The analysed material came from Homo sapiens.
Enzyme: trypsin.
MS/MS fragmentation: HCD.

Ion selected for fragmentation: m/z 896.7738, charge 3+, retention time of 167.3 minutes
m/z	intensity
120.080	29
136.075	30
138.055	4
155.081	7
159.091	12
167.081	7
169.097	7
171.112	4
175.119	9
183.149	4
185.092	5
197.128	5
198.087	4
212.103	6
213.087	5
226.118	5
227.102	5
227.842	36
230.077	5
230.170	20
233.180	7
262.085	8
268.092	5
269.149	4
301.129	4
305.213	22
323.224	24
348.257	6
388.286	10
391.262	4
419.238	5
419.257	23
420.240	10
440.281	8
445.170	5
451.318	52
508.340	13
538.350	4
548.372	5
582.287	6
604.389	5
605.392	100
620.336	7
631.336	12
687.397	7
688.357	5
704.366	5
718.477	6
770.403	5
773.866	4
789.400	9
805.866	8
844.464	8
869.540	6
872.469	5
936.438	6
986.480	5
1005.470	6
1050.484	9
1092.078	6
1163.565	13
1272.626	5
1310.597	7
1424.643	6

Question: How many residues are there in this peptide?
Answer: Residue count: 18.

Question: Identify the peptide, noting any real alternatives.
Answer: (tmtpro)-NPDGTM(ox)NLM(ox)NWEC(cam)AIPGK(tmtpro)
Match confidence: 99%

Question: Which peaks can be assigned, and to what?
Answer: y1 at 451.318 | y2 at 508.340 | y3 at 605.392 | y4 at 718.477 | b1 at 419.257 | b3 at 631.336 | b4 at 688.357 | b5 at 789.400 | b6 at 936.438 | b7 at 1050.484 | b8 at 1163.565 | b9 at 1310.597 | b10 at 1424.643 | b7-CH4SO at 986.480 | a1 at 391.262 | internal PG at 155.081 | internal PD-CO at 185.092 | internal PD at 213.087 | internal M(ox)N at 262.085 | internal NW at 301.129 | Imm-W at 159.091 | cleaved tag at 305.213

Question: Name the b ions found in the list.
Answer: b1, b3, b4, b5, b6, b7, b8, b9 and b10.

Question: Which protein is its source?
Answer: SUMO-conjugating enzyme UBC9 (UBE2I, P63279), residues 31 to 48.

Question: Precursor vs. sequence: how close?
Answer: The calculated m/z is 896.7740, so the error is -0.3 ppm.